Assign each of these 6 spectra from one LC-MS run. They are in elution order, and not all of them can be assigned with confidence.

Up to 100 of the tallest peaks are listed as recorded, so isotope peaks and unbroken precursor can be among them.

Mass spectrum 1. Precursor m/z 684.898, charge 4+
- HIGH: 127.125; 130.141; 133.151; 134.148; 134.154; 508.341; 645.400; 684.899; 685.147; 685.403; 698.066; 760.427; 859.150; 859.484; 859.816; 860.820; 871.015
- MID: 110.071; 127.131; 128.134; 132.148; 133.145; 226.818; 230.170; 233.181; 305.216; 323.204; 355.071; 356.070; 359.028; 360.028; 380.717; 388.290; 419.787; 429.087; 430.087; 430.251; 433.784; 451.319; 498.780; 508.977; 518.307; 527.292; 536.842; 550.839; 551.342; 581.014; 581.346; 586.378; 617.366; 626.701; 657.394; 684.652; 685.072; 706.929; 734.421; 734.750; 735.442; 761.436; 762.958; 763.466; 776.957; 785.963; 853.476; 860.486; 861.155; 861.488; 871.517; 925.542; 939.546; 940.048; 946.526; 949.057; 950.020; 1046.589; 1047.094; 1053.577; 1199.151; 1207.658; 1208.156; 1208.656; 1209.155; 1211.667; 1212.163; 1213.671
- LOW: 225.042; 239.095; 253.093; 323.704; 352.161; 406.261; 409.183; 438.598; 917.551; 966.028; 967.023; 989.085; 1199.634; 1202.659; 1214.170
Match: no reliable match

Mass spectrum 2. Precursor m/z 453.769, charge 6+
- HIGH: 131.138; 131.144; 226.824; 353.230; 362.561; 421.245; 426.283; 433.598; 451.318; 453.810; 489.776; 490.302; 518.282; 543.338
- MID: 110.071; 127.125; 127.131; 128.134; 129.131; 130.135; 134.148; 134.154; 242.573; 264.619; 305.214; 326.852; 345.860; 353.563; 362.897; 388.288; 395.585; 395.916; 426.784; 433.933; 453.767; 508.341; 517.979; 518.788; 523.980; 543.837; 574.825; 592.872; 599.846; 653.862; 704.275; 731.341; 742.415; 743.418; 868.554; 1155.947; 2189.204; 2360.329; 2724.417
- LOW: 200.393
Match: [+304.2071]-NK[+304.2071]PHVNIGTIGHVD[-18.0106]HGK[+304.2071]
ID confidence: good, 90%
PTMs: a TMTpro tag on the N-terminus, a TMTpro tag on K2, dehydration on D14 and a TMTpro tag on K17
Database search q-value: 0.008
Taxon: Bdellovibrio bacteriovorus
Interpreted peaks: y1 +K[+304.2071] (451.318); y2 +G (508.341); y4 +D[-18.0106]H (742.415); y5^2 +V (421.245); y6^2 +H (489.776); y6^3 (326.852); y7^2 +G (518.282); y7^3 (345.860); y8^2 +I (574.825); y10^2 +GT (653.862); b2^2 +[+304.2071]-NK[+304.2071] (426.283); b4^2 +PH (543.338); b4^3 (362.561); b5^2 +V (592.872); b5^3 (395.585); b6^3 +N (433.598); b8^3 +IG (490.302); b9^3 +T (523.980); p^6 (453.767); immonium H (110.071); whole tag (305.214); tag reporter (127.125); tag reporter (127.131); tag reporter (128.134); tag reporter (129.131); tag reporter (130.135); tag reporter (131.138); tag reporter (131.144); tag reporter (134.148); tag reporter (134.154); b4^3 isotope (362.897); b5^3 isotope (395.916); b2^2 isotope (426.784); b6^3 isotope (433.933); y7^2 isotope (518.788); b4^2 isotope (543.837); y4 isotope (743.418)

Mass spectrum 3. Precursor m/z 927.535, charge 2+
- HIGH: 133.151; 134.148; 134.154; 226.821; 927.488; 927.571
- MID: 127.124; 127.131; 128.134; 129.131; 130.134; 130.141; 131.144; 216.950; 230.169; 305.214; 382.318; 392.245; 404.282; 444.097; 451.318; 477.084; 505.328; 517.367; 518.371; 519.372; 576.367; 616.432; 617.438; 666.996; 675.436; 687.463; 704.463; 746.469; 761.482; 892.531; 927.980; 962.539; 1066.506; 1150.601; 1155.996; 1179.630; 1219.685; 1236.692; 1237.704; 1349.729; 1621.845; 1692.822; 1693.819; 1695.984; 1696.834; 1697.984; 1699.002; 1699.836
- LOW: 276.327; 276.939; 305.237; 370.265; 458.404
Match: [+304.2071]-SIAVAS[+27.9949]TMGPGVK[+304.2071]
ID confidence: tentative, 55%
Not ruled out: [+304.2071]-SIAVAST[+27.9949]MGPGVK[+304.2071], speculative, 35%
The fragments leave the site open.
Taxon: Bdellovibrio bacteriovorus
Interpreted peaks under the best match: y1 +K[+304.2071] (451.318); y4 +PGV (704.463); y5 +G (761.482); y6 +M (892.531); y9 +AS[+27.9949]T (1179.630); y11 +AV (1349.729); b1 +[+304.2071]-S (392.245); b2 +I (505.328); b3 +A (576.367); b4 +V (675.436); b5 +A (746.469); b7 +S[+27.9949]T (962.539); b9 +MG (1150.601); whole tag (305.214); tag reporter (127.124); tag reporter (127.131); tag reporter (128.134); tag reporter (129.131); tag reporter (130.134); tag reporter (130.141); tag reporter (131.144); tag reporter (133.151); tag reporter (134.148); tag reporter (134.154)

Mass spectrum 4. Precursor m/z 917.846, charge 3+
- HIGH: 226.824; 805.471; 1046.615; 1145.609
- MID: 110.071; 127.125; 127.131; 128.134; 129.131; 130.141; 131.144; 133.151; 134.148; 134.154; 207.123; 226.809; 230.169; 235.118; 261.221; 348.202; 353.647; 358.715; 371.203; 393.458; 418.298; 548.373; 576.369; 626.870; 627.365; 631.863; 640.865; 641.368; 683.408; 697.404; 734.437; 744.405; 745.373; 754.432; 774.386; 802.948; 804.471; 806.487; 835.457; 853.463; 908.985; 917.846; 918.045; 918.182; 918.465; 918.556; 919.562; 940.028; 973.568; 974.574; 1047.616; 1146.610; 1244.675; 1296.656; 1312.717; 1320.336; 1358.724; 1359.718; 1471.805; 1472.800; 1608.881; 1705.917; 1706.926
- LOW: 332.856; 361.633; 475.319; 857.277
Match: [+304.2071]-IGTTGAIQPHINVGDVLVTTAS[+27.9949]VR
ID confidence: tentative, 40%
Not ruled out: [+304.2071]-IGTTGAIQPHINVGDVLVT[+27.9949]TASVR, speculative, 20%; [+304.2071]-IGTTGAIQPHINVGDVLVTT[+27.9949]ASVR, speculative, 20%
The fragments leave the site open.
Interpreted peaks under the best match: y9 (973.568); y11 +GD (1145.609); y12 +V (1244.675); y13 +N (1358.724); y14 +I (1471.805); y15 +H (1608.881); y16 +P (1705.917); y16^2 (853.463); b1 +[+304.2071]-I (418.298); b2 +G (475.319); b3 +T (576.369); b5 +TG (734.437); b6 +A (805.471); b8 +IQ (1046.615); b10^2 +PH (640.865); b11^2 +I (697.404); b12^2 +N (754.432); y3-18 (371.203); y17-17^2 (908.985); b10-18^2 (631.863); a3 (548.373); p^3 (917.846); int PH-28 (207.123); int PH (235.118); int PHI (348.202); immonium H (110.071); tag reporter (127.125); tag reporter (127.131); tag reporter (128.134); tag reporter (129.131); tag reporter (130.141); tag reporter (131.144); tag reporter (133.151); tag reporter (134.148); tag reporter (134.154); b10^2 isotope (641.368); p^3 isotope (918.182); y9 isotope (974.574); b8 isotope (1047.616); y11 isotope (1146.610); y13 isotope (1359.718); y14 isotope (1472.800); y16 isotope (1706.926)

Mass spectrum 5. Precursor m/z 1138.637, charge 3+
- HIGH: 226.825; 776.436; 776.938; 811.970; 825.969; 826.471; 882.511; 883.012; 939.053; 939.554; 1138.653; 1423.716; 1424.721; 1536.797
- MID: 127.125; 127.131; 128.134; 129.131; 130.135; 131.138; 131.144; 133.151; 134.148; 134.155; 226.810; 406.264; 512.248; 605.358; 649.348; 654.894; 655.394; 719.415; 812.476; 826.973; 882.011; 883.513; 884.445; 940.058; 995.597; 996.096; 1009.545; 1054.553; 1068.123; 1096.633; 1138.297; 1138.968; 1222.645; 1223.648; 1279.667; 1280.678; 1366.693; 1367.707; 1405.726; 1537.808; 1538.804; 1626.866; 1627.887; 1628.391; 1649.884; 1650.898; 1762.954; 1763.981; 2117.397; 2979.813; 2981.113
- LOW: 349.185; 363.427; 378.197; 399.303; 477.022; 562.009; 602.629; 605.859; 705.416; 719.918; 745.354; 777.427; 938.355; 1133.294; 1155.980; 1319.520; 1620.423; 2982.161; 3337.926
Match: [+304.2071]-TQDQK[+304.2071]VENVIIIGSGPAGLTSAIYSSR with an M+1 precursor
ID confidence: firm, 99%
PTMs: a TMTpro tag on the N-terminus and a TMTpro tag on K5
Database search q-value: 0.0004
Taxon: Bdellovibrio bacteriovorus
Interpreted peaks: y3 +SSR (349.185); y4 +Y (512.248); y8 (884.445); y10 +GL (1054.553); y12 +PA (1222.645); y13 +G (1279.667); y14 +S (1366.693); y15 +G (1423.716); y16 +I (1536.797); y17 +I (1649.884); y18 +I (1762.954); b1 +[+304.2071]-T (406.264); b3 +QD (649.348); b5^2 +QK[+304.2071] (605.358); b6^2 +V (654.894); b7^2 +E (719.415); b8^2 +N (776.436); b9^2 +V (825.969); b10^2 +I (882.511); b11^2 +I (939.053); b12^2 +I (995.597); p^3 (1138.297); tag reporter (127.125); tag reporter (127.131); tag reporter (128.134); tag reporter (129.131); tag reporter (130.135); tag reporter (131.138); tag reporter (131.144); tag reporter (133.151); tag reporter (134.148); tag reporter (134.155); b5^2 isotope (605.859); b6^2 isotope (655.394); b7^2 isotope (719.918); b8^2 isotope (776.938); b9^2 isotope (826.471); b9^2 2nd isotope (826.973); b10^2 isotope (883.012); b10^2 2nd isotope (883.513); b11^2 isotope (939.554); b11^2 2nd isotope (940.058); b12^2 isotope (996.096); y12 isotope (1223.648); y13 isotope (1280.678); y14 isotope (1367.707); y15 isotope (1424.721); y16 isotope (1537.808); y16 2nd isotope (1538.804); y17 isotope (1650.898)

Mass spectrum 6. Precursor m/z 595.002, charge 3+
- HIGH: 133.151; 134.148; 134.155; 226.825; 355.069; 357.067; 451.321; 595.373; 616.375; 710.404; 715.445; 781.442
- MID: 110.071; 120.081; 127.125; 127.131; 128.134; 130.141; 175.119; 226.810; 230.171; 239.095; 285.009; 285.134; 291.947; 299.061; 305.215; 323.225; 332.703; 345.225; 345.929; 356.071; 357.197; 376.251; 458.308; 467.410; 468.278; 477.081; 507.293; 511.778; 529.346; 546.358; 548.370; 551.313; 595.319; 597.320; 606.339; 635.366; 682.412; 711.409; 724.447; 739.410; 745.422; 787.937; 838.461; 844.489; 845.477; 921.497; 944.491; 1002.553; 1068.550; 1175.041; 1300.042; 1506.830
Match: [+304.2071]-YT[+27.9949]LAGTEVSALLGR
ID confidence: good, 90%
PTMs: a TMTpro tag on the N-terminus and formylation on T2
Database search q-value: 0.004
Interpreted peaks: y1 +R (175.119); y3 +LG (345.225); y4 +L (458.308); y5 +A (529.346); y6 +S (616.375); y7 +V (715.445); y8 +E (844.489); y10 +GT (1002.553); b1 +[+304.2071]-Y (468.278); b2 +T[+27.9949] (597.320); b3 +L (710.404); b4 +A (781.442); b5 +G (838.461); b7 +TE (1068.550); b6-18 (921.497); a3 (682.412); whole tag (305.215); tag reporter (127.125); tag reporter (127.131); tag reporter (128.134); tag reporter (130.141); tag reporter (133.151); tag reporter (134.148); tag reporter (134.155); b3 isotope (711.409)

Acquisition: The digest was prepared with trypsin. Instrument used: Orbitrap Fusion Lumos.